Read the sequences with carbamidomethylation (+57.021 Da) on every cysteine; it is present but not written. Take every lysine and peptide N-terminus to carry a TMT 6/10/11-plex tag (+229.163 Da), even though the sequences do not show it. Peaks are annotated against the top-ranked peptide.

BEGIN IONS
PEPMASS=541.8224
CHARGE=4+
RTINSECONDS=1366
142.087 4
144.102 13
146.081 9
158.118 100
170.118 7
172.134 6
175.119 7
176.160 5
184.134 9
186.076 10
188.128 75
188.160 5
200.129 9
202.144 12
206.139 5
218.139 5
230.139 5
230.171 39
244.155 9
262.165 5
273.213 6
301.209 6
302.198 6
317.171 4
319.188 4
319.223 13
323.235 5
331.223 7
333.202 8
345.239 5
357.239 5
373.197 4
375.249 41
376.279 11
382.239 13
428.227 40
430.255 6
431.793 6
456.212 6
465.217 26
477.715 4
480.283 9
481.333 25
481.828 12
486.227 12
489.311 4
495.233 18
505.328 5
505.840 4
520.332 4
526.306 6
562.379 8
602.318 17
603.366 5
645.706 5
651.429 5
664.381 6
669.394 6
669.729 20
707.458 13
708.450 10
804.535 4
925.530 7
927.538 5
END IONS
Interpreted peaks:
- y(1), 376.279
- y(2), 505.328
- y(3)++, 431.793
- y(4)++, 481.333
- y(6)++, 603.366
- b(1), 301.209
- b(2), 430.255
- b(5)++, 480.283
- b(7)++, 602.318
- y(2)-H2O++, 244.155
- a(1), 273.213
- cleaved tag, 230.171
Interpretation: AEGKDEDVKEK
Confidence: probable, 90%
Could also be: n/a
Modified residues: only the fixed ones; Monoisotopic mass: 2163.2558 Da; Share of listed intensity explained: 19%; Backbone bonds with an ion: 7 of 10; Protein's organism: Mus musculus; Order not fixed by the main ion series: G3-D5, E6-D7

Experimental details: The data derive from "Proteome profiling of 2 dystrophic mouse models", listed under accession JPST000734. The specimen is from Mus musculus. The sample: strain: C57BL/6 background; material: tibialis anterior muscle; health: mixed: healthy and Duchenne muscular dystrophy models; time: 16 weeks of age; multiplexed genotypes: wild type, mdx, mdx52 (3 mice each); fraction: IEF fraction 56. Proteins were subjected to digestion with trypsin. MS/MS on Q Exactive, fragmentation by HCD.